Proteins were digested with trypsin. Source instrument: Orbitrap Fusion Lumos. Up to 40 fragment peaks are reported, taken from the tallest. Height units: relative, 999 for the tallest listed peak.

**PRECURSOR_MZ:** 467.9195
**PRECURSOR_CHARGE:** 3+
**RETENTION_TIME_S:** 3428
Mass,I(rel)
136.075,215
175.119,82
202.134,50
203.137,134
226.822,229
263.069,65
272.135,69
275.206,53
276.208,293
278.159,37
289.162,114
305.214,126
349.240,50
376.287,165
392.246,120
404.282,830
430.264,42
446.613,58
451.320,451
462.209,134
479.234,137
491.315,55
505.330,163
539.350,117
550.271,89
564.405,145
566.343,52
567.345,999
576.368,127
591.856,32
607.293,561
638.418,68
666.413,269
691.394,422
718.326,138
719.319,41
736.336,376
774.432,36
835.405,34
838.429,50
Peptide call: [+304.2071]-VYVEGAW[+3.9949]NR (0.90)
Elemental formula: C57[13C]7H97N15[15N]2O18 | Precursor error: -0.5 ppm | Share of listed intensity explained: 63% | Bonds covered: 8 of 8 | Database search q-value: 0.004
Assigned peaks: 136.075: Imm-Y; 175.119: y1; 272.135: y2-NH3; 289.162: y2; 305.214: tag ion; 376.287: a1; 404.282: b1; 462.209: y3-NH3; 479.234: y3; 539.350: a2; 550.271: y4; 567.345: b2; 607.293: y5; 638.418: a3; 666.413: b3; 718.326: y6-H2O; 736.336: y6; 835.405: y7